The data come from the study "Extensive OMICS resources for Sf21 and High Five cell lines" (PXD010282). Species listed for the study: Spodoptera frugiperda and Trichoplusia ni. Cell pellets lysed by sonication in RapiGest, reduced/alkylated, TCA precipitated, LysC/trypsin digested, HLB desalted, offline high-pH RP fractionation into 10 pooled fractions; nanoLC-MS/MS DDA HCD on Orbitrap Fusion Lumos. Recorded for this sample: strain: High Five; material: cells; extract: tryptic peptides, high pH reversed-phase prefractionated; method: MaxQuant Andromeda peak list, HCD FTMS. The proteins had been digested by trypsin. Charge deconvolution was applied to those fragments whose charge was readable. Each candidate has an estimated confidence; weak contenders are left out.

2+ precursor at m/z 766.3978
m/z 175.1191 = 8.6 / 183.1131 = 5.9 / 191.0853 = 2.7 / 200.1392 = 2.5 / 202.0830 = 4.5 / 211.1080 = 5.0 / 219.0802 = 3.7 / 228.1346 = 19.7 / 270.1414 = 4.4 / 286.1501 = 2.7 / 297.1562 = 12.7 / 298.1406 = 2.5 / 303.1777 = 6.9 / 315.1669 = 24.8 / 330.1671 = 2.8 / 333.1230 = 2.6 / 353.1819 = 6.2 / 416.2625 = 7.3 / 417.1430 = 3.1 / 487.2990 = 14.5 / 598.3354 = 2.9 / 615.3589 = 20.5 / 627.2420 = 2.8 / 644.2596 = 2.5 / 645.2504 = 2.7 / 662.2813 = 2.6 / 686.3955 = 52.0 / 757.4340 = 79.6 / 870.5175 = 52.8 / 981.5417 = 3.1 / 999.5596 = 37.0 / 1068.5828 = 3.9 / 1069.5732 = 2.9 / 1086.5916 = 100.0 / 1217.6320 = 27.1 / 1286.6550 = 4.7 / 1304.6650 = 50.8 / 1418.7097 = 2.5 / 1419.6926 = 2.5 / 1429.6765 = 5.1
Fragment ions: 175.1191 = y(1) +R, 303.1777 = y(2) +Q, 416.2625 = y(3) +L, 487.2990 = y(4) +A, 615.3589 = y(5) +Q, 686.3955 = y(6) +A, 757.4340 = y(7) +A, 870.5175 = y(8) +L, 999.5596 = y(9) +E, 1086.5916 = y(10) +S, 1217.6320 = y(11) +M, 1304.6650 = y(12) +S, 1418.7097 = y(13) +N, 228.1346 = b(2) +LN, 315.1669 = b(3) +S, 662.2813 = b(6) +MSE, 286.1501 = y(2)-NH3, 598.3354 = y(5)-NH3, 981.5417 = y(9)-H2O, 1068.5828 = y(10)-H2O, 1069.5732 = y(10)-NH3, 1286.6550 = y(12)-H2O, 211.1080 = b(2)-NH3, 297.1562 = b(3)-H2O, 298.1406 = b(3)-NH3, 645.2504 = b(6)-NH3, 200.1392 = a(2), 191.0853 = int. SM-CO, 202.0830 = int. NS, 219.0802 = int. SM, 330.1671 = int. SEL, 333.1230 = int. NSM
Suggested sequence: LNSMSELAAQALQR, probability 0.99
PTMs: none
Elemental formula: C63H110N20O22S
Error: -0.9 ppm
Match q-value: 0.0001
Protein match: Laminin subunit gamma-1 (LOC113499965, A0A7E5W6Z5)
Precursor neutral mass: 1530.781 Da